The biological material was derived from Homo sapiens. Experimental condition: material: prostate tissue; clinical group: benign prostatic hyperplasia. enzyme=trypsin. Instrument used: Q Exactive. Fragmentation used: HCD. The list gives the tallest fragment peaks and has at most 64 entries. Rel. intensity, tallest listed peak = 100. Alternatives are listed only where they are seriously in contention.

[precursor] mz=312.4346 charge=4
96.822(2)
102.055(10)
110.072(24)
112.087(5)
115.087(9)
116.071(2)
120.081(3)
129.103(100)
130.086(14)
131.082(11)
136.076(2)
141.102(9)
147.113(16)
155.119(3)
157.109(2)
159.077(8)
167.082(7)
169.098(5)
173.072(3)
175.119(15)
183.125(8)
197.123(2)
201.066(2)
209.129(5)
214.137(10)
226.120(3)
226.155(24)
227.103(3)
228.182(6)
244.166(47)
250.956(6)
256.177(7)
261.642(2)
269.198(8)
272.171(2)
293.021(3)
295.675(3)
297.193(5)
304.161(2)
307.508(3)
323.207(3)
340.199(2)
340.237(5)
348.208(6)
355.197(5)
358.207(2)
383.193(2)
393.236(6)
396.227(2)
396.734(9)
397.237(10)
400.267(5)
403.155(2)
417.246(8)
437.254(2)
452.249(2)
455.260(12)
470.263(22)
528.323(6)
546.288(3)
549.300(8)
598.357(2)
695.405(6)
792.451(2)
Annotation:
  147.113 y1 +K
  131.082 y3^2+ +GG
  358.207 y4 +P
  455.260 y5 +P
  598.357 b7
  695.405 b8 +P
  792.451 b9 +P
  129.103 y1-18
  130.086 y1-17
  340.199 y4-18
Best hit: GGGLSLLPPPPGGK
ID confidence: 90%
Elemental formula: C57H95N15O16
Monoisotopic mass: 1245.7081 Da
Share of listed intensity explained: 31%
From protein: Adaptin ear-binding coat-associated protein 1 (NECAP1, Q8NC96)
Neutral mass: 1245.709 Da
Residues the ladder does not order: G1-L7